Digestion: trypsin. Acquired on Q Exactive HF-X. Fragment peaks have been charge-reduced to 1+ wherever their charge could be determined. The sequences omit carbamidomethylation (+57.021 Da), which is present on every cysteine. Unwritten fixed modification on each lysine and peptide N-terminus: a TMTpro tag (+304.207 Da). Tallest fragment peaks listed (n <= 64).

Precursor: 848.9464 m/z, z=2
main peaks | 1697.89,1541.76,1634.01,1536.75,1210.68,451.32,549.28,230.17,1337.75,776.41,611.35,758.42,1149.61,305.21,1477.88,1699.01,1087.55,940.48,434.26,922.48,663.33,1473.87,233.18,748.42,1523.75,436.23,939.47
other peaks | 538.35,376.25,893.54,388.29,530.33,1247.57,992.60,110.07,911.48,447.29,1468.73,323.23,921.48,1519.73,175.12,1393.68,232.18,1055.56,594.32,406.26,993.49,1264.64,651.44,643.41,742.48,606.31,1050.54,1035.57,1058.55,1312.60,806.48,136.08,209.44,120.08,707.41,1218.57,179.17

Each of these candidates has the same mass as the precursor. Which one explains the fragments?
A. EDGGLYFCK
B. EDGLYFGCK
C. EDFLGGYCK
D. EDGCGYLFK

Best fit: A
Looking at matched b and y ions, we get 10 for A, 5 for B, 4 for C and 4 for D.

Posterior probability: 99%
Ion assignments:
451.32  y(1)
549.28  b(2)
776.41  b(5)
611.35  y(2)
758.42  y(3)
305.21  cleaved tag
434.26  b(1)
663.33  b(4)
748.42  a(5)
939.47  b(6)
911.48  a(6)
921.48  y(4)
594.32  y(2)-NH3
406.26  a(1)
606.31  b(3)
136.08  Imm-Y
120.08  Imm-F